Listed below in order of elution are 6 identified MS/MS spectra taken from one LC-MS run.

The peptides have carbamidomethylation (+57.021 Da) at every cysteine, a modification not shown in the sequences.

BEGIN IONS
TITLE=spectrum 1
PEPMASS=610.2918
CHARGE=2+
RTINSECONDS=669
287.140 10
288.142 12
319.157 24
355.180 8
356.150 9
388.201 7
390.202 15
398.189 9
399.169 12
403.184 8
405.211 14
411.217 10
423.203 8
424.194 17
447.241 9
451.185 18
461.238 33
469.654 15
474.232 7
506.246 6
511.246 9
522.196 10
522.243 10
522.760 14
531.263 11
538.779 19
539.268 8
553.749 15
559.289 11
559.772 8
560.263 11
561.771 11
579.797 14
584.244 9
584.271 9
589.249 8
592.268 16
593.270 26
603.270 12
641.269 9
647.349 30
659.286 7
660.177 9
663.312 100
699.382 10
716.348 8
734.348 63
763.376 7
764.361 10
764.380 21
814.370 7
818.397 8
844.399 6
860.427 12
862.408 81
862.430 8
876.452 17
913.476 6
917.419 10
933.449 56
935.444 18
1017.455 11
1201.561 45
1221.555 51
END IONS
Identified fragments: 319.157 [y3 +DGK]; 390.202 [y4 +A]; 461.238 [y5 +A]; 592.268 [y6 +M]; 663.312 [y7 +A]; 734.348 [y8 +A]; 862.408 [y9 +Q]; 933.449 [y10 +A]; 531.263 [y11²⁺ +Q]; 559.772 [y12²⁺ +G]; 287.140 [b3 +TGQ]; 716.348 [y8-H2O]; 844.399 [y9-H2O]; 522.243 [y11-H2O²⁺]; 539.268 [b6-H2O]
Plausible peptides:
1. TGQAQAAMAADGK (confidence 99%)
Mods: none
Cleavages seen: 10 of 12
Order not fixed by the main ion series: D11-K13

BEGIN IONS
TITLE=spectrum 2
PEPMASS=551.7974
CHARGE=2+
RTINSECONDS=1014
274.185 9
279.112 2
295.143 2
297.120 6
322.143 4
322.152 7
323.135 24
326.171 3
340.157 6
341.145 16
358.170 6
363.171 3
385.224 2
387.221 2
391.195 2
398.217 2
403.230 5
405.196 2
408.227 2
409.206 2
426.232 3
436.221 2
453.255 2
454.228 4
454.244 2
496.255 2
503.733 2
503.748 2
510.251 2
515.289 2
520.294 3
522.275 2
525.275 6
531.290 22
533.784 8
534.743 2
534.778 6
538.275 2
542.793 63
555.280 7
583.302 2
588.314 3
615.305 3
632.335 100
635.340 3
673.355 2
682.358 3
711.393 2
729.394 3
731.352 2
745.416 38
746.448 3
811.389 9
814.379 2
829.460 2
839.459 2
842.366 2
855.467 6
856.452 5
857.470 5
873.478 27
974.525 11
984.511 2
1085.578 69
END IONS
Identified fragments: 274.185 [y2 +VR]; 403.230 [y3 +E]; 531.290 [y4 +Q]; 632.335 [y5 +T]; 745.416 [y6 +I]; 873.478 [y7 +Q]; 974.525 [y8 +T]; 358.170 [b3 +QTQ]; 385.224 [y3-H2O]; 615.305 [y5-NH3]; 855.467 [y7-H2O]; 856.452 [y7-NH3]; 340.157 [b3-H2O]; 341.145 [b3-NH3]; 454.228 [b4-NH3]; 555.280 [b5-NH3]; 682.358 [b6-H2O]; 811.389 [b7-H2O]; 542.793 [parent-H2O²⁺]
Plausible peptides:
1. QTQITQEVR (confidence 99%)
Mods: none
Cleavages seen: 7 of 8
Order not fixed by the main ion series: V8-R9

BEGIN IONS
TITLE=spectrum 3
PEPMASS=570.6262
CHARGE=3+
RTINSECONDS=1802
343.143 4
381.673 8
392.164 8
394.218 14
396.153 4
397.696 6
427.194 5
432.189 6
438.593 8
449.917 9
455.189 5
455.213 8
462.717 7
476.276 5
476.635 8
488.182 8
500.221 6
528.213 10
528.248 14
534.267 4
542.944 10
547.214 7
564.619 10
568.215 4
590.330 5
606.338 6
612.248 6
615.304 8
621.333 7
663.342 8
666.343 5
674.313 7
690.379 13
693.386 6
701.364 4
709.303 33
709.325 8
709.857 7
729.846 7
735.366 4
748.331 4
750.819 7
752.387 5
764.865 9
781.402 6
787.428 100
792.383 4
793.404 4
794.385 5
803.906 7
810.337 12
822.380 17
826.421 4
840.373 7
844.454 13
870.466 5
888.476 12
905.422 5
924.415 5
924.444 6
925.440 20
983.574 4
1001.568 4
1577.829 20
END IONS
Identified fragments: 690.379 [y6]; 787.428 [y7 +P]; 394.218 [y7²⁺]; 888.476 [y8 +T]; 1001.568 [y9 +I]; 432.189 [b4]; 709.303 [b6 +NY]; 822.380 [b7 +I]; 870.466 [y8-H2O]; 752.387 [y13-H2O²⁺]; 781.402 [y14-NH3²⁺]; 905.422 [b8-H2O]; 794.385 [a7]; 564.619 [parent-H2O³⁺]; 427.194 [internal PTNN]
Plausible peptides:
1. MGDKNYITPTNNTIK (confidence 90%)
Mods: none
Cleavages seen: 5 of 14
Order not fixed by the main ion series: M1-K4, N5-Y6, T10-K15

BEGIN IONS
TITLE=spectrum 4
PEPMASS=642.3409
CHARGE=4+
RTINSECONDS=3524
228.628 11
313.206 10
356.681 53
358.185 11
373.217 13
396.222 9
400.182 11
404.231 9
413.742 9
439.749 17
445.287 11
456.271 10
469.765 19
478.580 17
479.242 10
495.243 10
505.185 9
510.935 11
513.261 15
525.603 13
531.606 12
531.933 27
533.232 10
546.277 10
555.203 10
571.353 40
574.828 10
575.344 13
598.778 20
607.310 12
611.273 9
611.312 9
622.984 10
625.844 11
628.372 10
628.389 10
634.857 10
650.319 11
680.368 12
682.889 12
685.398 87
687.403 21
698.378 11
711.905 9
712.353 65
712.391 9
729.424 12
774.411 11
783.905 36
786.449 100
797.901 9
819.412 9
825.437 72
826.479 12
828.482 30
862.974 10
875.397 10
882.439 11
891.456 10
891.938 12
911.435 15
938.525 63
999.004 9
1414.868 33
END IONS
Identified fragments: 373.217 [y3 +PTR]; 571.353 [y5 +VV]; 628.372 [y6 +G]; 685.398 [y7 +G]; 786.449 [y8 +T]; 712.353 [b6]; 356.681 [b6²⁺]; 825.437 [b7 +L]; 938.525 [b8 +L]; 469.765 [b8²⁺]; 574.828 [b10²⁺ +PI]; 650.319 [y13-H2O²⁺]; 774.411 [b14-H2O²⁺]; 882.439 [b16-NH3²⁺]
Plausible peptides:
1. RTGYPHLLPITNSDSQTGGVVPTR (confidence 90%)
Mods: none
Cleavages seen: 9 of 23
Order not fixed by the main ion series: R1-H6, P9-I10, T11-Q16, P22-R24

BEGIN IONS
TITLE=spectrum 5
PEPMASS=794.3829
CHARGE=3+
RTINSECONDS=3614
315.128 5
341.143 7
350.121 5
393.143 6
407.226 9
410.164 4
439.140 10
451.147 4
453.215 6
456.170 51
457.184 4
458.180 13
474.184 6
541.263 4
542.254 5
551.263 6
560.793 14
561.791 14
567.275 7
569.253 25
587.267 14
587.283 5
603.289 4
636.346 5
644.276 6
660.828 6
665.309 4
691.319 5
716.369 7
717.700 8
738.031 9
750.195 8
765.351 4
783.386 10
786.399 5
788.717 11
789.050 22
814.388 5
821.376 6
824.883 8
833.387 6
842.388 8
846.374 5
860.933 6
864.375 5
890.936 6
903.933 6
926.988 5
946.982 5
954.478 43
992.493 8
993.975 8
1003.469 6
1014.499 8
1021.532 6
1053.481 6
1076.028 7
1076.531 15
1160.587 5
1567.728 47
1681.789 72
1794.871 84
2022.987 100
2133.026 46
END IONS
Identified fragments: 765.351 [y6]; 560.793 [y9²⁺ +KLN]; 1567.728 [y13]; 1681.789 [y14 +N]; 1794.871 [y15 +L]; 954.478 [y16²⁺ +L]; 2022.987 [y17 +D]; 1076.028 [y18²⁺ +Q]; 474.184 [b4]; 587.267 [b5 +L]; 814.388 [b7 +LN]; 1053.481 [b18²⁺]; 1003.469 [y17-NH3²⁺]; 2133.026 [y18-H2O]; 341.143 [b3-H2O]; 456.170 [b4-H2O]; 569.253 [b5-H2O]; 786.399 [a7]; 788.717 [parent-NH3³⁺]; 789.050 [parent-NH3³⁺+i]; 1076.531 [y18²⁺+i]
Plausible peptides:
1. ETQDLLNSCTVKLNSCLEEK (confidence 90%)
Mods: only the fixed ones
Cleavages seen: 9 of 19
Order not fixed by the main ion series: E1-T2, S8-V11, K12-N14, S15-E18, E19-K20

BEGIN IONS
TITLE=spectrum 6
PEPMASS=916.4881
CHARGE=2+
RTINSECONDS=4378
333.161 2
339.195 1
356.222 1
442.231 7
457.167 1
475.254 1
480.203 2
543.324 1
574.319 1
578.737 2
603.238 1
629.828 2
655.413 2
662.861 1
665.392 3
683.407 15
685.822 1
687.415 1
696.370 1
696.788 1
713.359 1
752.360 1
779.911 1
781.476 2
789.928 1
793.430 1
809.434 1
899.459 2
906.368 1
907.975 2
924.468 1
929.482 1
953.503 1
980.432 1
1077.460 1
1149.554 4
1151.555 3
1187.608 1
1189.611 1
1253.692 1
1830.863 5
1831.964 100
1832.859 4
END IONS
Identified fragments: 475.254 [y4]; 574.319 [y5 +V]; 1149.554 [y10]; 809.434 [y14²⁺]; 442.231 [b4]; 683.407 [b6 +KL]; 1187.608 [b10]; 629.828 [b11²⁺ +A]; 665.392 [b6-H2O]; 655.413 [a6]; 907.975 [parent-NH3²⁺]; 1831.964 [parent]
Plausible peptides:
1. DVLNKLPMEFAVEAQK (confidence 90%)
Mods: none
Cleavages seen: 6 of 15
Order not fixed by the main ion series: D1-V2, L3-N4, K5-L6, P7-F10, E13-K16

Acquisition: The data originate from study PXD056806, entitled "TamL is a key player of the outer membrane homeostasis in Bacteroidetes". Species sampled: Flavobacterium johnsoniae. Sample details: medium: CYE medium. The protease used was trypsin. Source instrument: timsTOF Pro.